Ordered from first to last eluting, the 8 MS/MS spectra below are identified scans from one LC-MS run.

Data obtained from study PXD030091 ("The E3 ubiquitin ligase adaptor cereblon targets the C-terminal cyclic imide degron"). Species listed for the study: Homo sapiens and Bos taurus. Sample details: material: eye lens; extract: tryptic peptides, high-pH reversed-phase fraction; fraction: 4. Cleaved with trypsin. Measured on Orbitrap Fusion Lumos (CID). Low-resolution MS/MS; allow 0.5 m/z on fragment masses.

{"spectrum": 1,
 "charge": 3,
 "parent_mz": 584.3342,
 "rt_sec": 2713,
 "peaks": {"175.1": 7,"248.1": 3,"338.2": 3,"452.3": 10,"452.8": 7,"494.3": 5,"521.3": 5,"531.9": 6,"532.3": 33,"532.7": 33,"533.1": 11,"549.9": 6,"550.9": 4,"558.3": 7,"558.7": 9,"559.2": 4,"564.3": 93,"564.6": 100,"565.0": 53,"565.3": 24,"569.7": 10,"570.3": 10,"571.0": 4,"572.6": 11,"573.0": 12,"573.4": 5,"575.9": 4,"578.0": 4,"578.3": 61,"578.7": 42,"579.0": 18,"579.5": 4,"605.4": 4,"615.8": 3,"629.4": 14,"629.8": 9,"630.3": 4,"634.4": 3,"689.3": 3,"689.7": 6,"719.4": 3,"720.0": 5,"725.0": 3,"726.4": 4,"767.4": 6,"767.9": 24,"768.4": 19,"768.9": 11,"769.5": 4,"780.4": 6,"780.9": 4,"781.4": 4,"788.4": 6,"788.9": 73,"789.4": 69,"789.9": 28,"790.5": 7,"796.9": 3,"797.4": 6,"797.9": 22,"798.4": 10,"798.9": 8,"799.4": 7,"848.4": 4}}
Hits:
1. [TMT6plex]-QYLLRPQEYRR: very strong, 98%
Molecular formula: C76[13C]4H128N23[15N]O20 | Neutral mass: 1749.981 Da
Annotation: 175.1: y1, 452.3: b5 2+, 494.3: y3, 521.3: b2, 564.6: b7 2+, 578.3: p-H2O 3+, 605.4: y4-H2O, 615.8: y9 2+, 629.4: b8 2+, 634.4: b3, 788.9: b10 2+, 848.4: y6

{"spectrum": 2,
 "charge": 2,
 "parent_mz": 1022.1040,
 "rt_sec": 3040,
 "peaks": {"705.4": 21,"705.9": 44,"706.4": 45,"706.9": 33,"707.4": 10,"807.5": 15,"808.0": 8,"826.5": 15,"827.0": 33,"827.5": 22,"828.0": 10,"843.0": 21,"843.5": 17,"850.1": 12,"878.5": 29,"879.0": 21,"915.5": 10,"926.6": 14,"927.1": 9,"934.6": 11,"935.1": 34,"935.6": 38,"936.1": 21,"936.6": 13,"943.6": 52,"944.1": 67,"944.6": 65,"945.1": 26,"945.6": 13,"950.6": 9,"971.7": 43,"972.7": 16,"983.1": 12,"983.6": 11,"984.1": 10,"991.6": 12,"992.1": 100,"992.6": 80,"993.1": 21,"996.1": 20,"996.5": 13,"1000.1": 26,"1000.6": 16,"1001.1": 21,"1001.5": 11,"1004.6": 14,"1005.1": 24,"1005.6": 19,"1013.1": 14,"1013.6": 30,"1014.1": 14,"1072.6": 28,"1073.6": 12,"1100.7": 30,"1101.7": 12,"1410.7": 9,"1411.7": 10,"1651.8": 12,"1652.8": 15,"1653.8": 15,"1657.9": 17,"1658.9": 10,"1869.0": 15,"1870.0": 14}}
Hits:
1. [TMT6plex]-RAQTQEEK[TMT6plex]LAAALR: very strong, 99%
Molecular formula: C82[13C]8H157N25[15N]2O26 | Neutral mass: 2042.193 Da
Annotation: 915.5: a6, 926.6: b6-NH3, 935.1: b13 2+, 943.6: b6, 971.7: y7, 972.7: y7 isotope, 1013.1: p-H2O 2+, 1072.6: b7, 1073.6: b7 isotope, 1100.7: y8, 1101.7: y8 isotope, 1411.7: b8-H2O, 1657.9: y13, 1658.9: y13 isotope, 1869.0: b13, 1870.0: b13 isotope

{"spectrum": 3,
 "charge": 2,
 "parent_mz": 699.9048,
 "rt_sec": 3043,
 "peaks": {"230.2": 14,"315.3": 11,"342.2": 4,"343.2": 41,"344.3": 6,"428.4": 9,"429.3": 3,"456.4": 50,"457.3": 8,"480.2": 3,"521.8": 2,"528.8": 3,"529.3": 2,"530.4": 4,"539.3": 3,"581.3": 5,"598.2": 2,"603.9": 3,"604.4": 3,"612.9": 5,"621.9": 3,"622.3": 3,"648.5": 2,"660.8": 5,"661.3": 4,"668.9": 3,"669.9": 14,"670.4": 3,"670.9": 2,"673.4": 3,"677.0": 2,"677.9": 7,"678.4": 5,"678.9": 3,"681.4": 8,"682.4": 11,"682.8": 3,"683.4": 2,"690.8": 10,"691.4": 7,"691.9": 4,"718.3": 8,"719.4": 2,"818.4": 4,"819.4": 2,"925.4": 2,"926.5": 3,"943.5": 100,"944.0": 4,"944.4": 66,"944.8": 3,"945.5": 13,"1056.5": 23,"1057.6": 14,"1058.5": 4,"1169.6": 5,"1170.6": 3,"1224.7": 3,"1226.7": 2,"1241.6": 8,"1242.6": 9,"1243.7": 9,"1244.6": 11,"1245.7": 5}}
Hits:
1. [TMT6plex]-LIPQHTGTFR: very strong, 99%
Molecular formula: C61[13C]4H104N17[15N]O16 | Neutral mass: 1397.795 Da
Annotation: 315.3: a1, 343.2: b1, 428.4: a2, 456.4: b2, 457.3: b2 isotope, 480.2: y4, 528.8: y9 2+, 581.3: y5, 681.4: b4, 690.8: p-H2O 2+, 718.3: y6, 719.4: y6 isotope, 818.4: b5, 819.4: b5 isotope, 925.4: y8-H2O, 926.5: y8-NH3, 943.5: y8, 1056.5: y9, 1057.6: y9 isotope, 1224.7: b9

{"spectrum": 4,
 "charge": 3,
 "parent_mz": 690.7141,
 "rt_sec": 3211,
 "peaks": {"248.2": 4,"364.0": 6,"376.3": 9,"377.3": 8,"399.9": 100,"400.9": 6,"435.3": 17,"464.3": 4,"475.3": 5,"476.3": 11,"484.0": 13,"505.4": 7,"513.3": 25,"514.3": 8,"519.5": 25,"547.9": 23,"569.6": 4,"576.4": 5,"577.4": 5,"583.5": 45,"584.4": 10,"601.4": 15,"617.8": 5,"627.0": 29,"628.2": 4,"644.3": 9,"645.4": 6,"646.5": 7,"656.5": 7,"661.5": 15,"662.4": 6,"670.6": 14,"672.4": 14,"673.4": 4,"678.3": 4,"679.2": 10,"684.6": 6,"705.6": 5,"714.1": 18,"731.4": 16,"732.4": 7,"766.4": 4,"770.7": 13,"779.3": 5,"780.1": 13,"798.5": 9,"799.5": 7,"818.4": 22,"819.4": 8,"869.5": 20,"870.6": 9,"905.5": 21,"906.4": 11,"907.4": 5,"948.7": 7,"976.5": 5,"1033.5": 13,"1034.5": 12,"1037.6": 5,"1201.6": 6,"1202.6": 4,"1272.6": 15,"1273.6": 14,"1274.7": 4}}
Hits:
1. [TMT6plex]-RVVVDAPAGASSSMPLQR: very strong, 99%
Molecular formula: C85[13C]4H153N26[15N]O27S | Neutral mass: 2069.120 Da
Annotation: 399.9: b5 2+, 435.3: b6 2+, 484.0: b7 2+, 513.3: y4, 514.3: y4 isotope, 519.5: b8 2+, 547.9: b9 2+, 583.5: b10 2+, 601.4: y12 2+, 627.0: b11 2+, 644.3: y5, 661.5: b12-H2O 2+, 670.6: b12 2+, 714.1: b13 2+, 731.4: y6, 732.4: y6 isotope, 798.5: b5, 818.4: y7, 819.4: y7 isotope, 869.5: b6, 870.6: b6 isotope, 905.5: y8, 906.4: y8 isotope, 976.5: y9, 1033.5: y10, 1037.6: b8, 1201.6: y12, 1202.6: y12 isotope, 1272.6: y13, 1273.6: y13 isotope

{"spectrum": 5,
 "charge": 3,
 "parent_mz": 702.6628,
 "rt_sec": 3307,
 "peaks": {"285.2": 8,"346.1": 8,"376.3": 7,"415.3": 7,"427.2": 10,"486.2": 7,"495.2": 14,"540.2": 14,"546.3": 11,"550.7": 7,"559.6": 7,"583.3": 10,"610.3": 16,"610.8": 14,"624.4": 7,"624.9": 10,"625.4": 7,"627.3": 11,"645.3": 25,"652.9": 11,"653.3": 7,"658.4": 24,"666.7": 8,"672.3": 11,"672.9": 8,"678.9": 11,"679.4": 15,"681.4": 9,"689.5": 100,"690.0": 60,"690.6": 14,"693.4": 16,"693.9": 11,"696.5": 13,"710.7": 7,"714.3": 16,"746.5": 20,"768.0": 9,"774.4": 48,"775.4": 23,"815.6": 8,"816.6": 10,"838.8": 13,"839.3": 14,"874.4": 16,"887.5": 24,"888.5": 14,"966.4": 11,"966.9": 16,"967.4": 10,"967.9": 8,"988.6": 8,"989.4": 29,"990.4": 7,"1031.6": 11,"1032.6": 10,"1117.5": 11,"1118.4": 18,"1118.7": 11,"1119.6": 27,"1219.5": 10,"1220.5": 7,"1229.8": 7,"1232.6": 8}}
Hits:
1. [TMT6plex]-GQMVEITEDC[Carbamidomethyl]SSLHDR: very strong, 99%
Molecular formula: C82[13C]4H141N24[15N]O32S2 | Neutral mass: 2104.967 Da
Annotation: 415.3: b2, 427.2: y3, 486.2: y8-H2O 2+, 495.2: y8 2+, 540.2: y4, 546.3: b3, 610.3: y10 2+ or y5-NH3, 627.3: y5, 645.3: b4, 666.7: y11 2+, 714.3: y6, 774.4: b5, 775.4: b5 isotope, 874.4: y7, 887.5: b6, 888.5: b6 isotope, 966.9: b15 2+, 988.6: b7, 989.4: y8, 990.4: y8 isotope, 1117.5: b8, 1118.4: y9, 1219.5: y10, 1220.5: y10 isotope, 1232.6: b9

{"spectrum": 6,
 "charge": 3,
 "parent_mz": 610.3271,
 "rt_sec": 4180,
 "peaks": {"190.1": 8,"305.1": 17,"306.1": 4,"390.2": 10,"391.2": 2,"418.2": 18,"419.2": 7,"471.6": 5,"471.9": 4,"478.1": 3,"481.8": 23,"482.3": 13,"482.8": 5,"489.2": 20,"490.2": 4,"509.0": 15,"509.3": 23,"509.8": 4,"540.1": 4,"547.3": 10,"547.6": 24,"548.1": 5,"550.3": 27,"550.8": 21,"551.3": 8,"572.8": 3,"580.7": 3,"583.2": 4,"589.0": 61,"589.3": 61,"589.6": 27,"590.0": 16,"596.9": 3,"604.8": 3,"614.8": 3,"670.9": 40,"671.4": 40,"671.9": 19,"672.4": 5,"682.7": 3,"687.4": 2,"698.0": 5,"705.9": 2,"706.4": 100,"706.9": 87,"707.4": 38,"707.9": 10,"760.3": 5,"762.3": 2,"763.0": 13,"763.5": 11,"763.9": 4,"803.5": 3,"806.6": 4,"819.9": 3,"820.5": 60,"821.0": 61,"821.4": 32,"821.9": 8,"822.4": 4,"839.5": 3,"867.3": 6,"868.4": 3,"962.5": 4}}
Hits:
1. [Acetyl]-M[Oxidation]DIAIQHPWFK[TMT6plex]R: very strong, 99%
Molecular formula: C82[13C]4H130N21[15N]O20S | Neutral mass: 1827.959 Da
Annotation: 190.1: b1, 305.1: b2, 390.2: a3, 418.2: b3, 419.2: b3 isotope, 481.8: y5 2+, 489.2: b4, 490.2: b4 isotope, 509.3: y10 3+, 547.6: y11 3+, 550.3: y6 2+, 670.9: y8 2+, 706.4: y9 2+, 763.0: y10 2+, 821.0: y11 2+, 867.3: b7, 868.4: b7 isotope, 962.5: y5

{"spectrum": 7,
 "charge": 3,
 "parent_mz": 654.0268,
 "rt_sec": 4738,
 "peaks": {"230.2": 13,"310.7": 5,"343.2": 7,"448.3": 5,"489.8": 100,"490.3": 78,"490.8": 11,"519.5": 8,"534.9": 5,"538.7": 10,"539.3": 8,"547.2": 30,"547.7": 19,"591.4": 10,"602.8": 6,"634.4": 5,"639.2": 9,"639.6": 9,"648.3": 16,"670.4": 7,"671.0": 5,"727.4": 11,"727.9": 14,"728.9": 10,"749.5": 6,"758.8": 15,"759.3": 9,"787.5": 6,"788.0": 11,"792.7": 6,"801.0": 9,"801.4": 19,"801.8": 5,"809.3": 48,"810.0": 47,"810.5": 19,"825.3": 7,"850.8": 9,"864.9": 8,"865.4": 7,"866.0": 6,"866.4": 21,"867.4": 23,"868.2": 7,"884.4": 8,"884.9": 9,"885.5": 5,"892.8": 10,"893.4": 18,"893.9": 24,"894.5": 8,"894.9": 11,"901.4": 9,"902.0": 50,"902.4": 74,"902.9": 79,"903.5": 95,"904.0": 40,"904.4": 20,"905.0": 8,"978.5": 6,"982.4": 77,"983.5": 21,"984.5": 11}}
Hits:
1. [TMT6plex]-ITFFEDK[TMT6plex]NFQGR: very strong, 99%
Molecular formula: C85[13C]8H140N20[15N]2O24 | Neutral mass: 1959.059 Da
Annotation: 489.8: y6 2+, 547.2: y7 2+, 591.4: b3, 602.8: y8-H2O 2+, 648.3: p-H2O 3+, 670.4: b7 2+, 727.9: b8 2+, 758.8: y10 2+, 809.3: y11 2+, 864.9: b10 2+, 867.4: b5, 893.9: b11 2+, 978.5: y6, 982.4: b6, 983.5: b6 isotope

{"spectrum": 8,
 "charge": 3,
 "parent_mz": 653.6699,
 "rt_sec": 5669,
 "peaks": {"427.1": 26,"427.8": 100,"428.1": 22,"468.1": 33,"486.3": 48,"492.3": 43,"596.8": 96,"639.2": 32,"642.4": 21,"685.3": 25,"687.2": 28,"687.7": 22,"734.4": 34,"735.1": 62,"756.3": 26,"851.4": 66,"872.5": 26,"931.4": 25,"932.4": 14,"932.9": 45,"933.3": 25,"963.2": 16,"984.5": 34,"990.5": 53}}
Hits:
1. [TMT6plex]-AINGTWVGYEFPGYR: strong, 90%
Molecular formula: C90[13C]4H132N21[15N]O24 | Neutral mass: 1957.988 Da
Annotation: 486.3: b7 2+, 492.3: y4, 596.8: b9 2+, 639.2: y5, 687.7: y11 2+, 734.4: b11 2+, 872.5: b6, 931.4: y7, 932.4: y7 isotope